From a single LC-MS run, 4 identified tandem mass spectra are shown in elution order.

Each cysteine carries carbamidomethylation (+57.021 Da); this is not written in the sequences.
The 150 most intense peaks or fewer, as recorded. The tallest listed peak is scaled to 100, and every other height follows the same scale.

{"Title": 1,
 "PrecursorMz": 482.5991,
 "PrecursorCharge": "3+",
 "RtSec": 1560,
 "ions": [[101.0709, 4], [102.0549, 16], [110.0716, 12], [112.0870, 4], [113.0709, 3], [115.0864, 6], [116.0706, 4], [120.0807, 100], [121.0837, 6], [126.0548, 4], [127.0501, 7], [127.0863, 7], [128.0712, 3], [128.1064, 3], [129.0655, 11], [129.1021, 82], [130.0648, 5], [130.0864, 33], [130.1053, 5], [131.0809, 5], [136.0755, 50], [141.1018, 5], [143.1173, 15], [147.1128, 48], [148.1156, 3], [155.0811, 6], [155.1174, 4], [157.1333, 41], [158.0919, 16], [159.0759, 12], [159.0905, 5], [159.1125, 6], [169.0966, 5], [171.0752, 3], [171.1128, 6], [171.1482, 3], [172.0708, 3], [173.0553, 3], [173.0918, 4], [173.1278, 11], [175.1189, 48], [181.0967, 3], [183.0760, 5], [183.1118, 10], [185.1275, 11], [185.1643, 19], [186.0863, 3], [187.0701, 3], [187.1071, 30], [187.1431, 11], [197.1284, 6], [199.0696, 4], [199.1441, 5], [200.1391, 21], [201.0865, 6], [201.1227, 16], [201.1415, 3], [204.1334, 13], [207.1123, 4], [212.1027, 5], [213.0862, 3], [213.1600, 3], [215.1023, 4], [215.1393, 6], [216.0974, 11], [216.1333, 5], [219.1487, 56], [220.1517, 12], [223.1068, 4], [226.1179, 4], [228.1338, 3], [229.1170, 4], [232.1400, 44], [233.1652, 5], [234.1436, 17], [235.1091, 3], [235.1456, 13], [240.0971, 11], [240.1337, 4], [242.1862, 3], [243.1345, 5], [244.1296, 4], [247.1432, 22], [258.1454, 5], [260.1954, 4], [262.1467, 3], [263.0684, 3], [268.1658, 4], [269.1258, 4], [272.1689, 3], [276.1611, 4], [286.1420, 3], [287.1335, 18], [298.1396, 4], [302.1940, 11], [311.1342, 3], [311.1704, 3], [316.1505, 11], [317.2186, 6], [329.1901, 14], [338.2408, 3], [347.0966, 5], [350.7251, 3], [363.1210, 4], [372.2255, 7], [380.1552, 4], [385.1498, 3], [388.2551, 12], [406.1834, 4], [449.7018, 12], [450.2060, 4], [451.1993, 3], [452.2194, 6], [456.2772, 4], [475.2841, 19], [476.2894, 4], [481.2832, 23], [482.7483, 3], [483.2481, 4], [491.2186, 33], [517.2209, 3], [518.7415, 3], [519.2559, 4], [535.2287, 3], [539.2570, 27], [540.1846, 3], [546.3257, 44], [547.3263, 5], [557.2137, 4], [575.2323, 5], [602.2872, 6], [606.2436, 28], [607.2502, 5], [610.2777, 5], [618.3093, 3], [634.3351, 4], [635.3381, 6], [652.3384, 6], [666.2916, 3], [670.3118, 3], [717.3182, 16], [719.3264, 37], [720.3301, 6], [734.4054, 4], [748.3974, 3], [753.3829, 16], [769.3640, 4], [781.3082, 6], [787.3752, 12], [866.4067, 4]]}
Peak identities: 147.1128 [y1], 260.1954 [y2], 317.2186 [y3], 159.1125 [y3^2], 388.2551 [y4], 475.2841 [y5], 546.3257 [y6], 213.1600 [b2], 456.2772 [b4], 787.3752 [b7], 129.1021 [y1-18], 130.0864 [y1-17], 242.1862 [y2-18], 769.3640 [b7-18], 185.1643 [a2], 102.0549 [E immonium], 130.1053 [y1-18+i], 148.1156 [y1+i], 476.2894 [y5+i], 547.3263 [y6+i]
Top hit: VLKDEDSIASAGIK
Certainty: 99%
Chemical formula: C62H108N16O23; Bond coverage: 9 of 13; Taxon: Phaeodactylum tricornutum; Residues whose order the peaks leave open: V1-L2, K3-D4, E5-S7

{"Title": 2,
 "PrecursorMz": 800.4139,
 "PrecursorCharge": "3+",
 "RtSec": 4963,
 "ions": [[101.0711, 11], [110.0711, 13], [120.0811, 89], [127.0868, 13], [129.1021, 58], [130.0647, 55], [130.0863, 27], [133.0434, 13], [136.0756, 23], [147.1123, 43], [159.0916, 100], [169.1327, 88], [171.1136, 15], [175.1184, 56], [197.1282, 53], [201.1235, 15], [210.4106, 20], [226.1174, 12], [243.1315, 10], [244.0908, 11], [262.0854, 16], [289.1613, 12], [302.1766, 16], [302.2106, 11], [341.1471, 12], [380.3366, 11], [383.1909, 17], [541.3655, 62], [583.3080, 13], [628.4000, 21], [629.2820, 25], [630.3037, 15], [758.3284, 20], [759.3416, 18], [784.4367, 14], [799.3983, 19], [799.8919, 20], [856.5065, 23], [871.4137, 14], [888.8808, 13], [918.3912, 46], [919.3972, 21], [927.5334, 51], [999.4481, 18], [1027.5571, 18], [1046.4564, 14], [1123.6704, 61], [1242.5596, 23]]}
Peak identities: 147.1123 [y1], 541.3655 [y5], 628.4000 [y6], 856.5065 [y8], 927.5334 [y9], 1123.6704 [y11], 918.3912 [b8], 129.1021 [y1-18], 130.0863 [y1-17], 383.1909 [internal PVAD], 583.3080 [internal PVADLS], 101.0711 [Q immonium], 133.0434 [C(cam) immonium], 159.0916 [W immonium], 919.3972 [b8+i]
Top hit: KLQSCADDWATPVADLSPVVVK
Certainty: 90%
Chemical formula: C106H171N27O34S; Bond coverage: 7 of 21; Taxon: Phaeodactylum tricornutum; Residues whose order the peaks leave open: K1-D8, W9-T11, P12-V13, D15-L16, P18-V21

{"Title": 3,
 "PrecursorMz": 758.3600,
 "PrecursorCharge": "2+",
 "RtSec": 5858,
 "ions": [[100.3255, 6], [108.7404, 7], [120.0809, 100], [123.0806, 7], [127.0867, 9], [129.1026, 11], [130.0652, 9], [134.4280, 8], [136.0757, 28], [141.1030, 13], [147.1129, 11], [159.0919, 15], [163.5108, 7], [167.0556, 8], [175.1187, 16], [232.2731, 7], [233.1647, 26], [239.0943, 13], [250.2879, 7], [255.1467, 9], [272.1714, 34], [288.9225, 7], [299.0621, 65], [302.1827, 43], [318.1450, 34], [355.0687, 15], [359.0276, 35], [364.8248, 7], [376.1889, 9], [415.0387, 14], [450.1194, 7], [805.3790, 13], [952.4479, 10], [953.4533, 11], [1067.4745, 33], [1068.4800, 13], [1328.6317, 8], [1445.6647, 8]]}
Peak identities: 175.1187 [y1], 272.1714 [y2], 805.3790 [y6], 952.4479 [y7], 1067.4745 [y8], 255.1467 [y2-17], 318.1450 [b3-18], 120.0809 [F immonium], 953.4533 [y7+i], 1068.4800 [y8+i]
Top hit: STFIDFFEQEPR
Certainty: 90%
Chemical formula: C70H98N16O22; Bond coverage: 5 of 11; Taxon: Phaeodactylum tricornutum; Residues whose order the peaks leave open: S1-I4, F7-E10

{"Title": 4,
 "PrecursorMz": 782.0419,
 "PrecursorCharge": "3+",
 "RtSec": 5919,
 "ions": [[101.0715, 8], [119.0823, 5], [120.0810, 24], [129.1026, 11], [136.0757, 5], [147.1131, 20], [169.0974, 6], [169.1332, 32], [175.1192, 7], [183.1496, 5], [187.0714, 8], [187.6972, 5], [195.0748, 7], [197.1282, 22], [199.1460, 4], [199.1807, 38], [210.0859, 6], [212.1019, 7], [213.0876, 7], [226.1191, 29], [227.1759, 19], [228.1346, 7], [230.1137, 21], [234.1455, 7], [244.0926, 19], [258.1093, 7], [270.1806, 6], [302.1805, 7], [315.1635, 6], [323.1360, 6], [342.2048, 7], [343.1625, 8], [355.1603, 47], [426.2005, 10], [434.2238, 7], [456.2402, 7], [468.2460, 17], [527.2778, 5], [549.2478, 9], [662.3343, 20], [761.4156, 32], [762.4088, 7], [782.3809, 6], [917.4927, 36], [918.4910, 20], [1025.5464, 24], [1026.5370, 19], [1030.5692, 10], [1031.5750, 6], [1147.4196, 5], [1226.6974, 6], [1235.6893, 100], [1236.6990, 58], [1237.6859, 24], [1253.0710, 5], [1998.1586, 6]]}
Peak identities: 147.1131 [y1], 234.1455 [y2], 434.2238 [y4], 549.2478 [y5], 662.3343 [y6], 761.4156 [y7], 917.4927 [y9], 1030.5692 [y10], 1226.6974 [y12], 129.1026 [y1-18], 213.0876 [b2-18], 101.0715 [Q immonium], 918.4910 [y9+i], 1031.5750 [y10+i]
Top hit: (ac)-STQNDQGEESPVLGVVLDEASK
Certainty: 90%
Chemical formula: C97H158N26O41; Bond coverage: 9 of 21; Taxon: Phaeodactylum tricornutum; Residues whose order the peaks leave open: S1-S10, P11-V12, G14-V15, E19-A20

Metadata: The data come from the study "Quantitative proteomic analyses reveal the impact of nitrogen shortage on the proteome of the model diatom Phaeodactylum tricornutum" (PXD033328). The sample material stems from Phaeodactylum tricornutum. The study provides a reference proteome of the model diatom Phaeodactylum tricornutum under nitrogen shortage. Cells were grown for 7 days in triplicate flasks in nitrogen-rich (10N10P) or nitrate-free (00N10P) artificial seawater medium, and proteomes were compared by label-free quantitative proteomics. The sample: strain: Pt1 CCMP2561; material: cells; time: 7 days. The peptides come from proteins digested with trypsin. Instrument and fragmentation method: Q Exactive HF, HCD.